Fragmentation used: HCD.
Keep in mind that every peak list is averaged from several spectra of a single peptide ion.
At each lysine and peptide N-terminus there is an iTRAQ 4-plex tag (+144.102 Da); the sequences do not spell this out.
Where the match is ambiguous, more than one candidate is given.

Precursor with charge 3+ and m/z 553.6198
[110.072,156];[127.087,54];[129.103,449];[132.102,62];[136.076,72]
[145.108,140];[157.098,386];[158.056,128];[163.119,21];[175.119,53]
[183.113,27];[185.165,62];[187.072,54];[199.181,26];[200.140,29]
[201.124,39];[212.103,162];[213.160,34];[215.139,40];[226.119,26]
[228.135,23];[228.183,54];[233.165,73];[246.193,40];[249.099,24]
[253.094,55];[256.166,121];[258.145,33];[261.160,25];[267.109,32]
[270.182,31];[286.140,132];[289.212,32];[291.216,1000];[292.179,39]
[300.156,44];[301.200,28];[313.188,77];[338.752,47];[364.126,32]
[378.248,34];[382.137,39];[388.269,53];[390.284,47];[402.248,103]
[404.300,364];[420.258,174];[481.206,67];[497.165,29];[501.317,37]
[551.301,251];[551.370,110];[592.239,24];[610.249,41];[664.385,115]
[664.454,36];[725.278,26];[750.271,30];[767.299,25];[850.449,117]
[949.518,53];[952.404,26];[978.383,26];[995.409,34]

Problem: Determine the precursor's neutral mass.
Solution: The m/z less the proton mass (1.00728), all multiplied by 3, is 1657.838 Da.

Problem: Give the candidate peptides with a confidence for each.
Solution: S[+79.9663]IY[+79.9663]VIDLFIK (99%)

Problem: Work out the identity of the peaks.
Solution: 291.216 is y1, 404.300 is y2, 551.370 is y3, 664.454 is y4, 767.299 is b4, 995.409 is b6, 136.076 is imm(Y), 145.108 is cleaved tag

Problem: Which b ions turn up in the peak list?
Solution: b4 and b6.

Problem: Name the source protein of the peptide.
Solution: Reticulocyte-binding protein homolog 2a (RH2a, Q8IDX6), residues 1482 to 1491 (other genes whose proteins hold it: 1).

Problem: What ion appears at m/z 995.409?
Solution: It is b6 at m/z 995.409: the first 6 residues (SIYVID), charge 1+.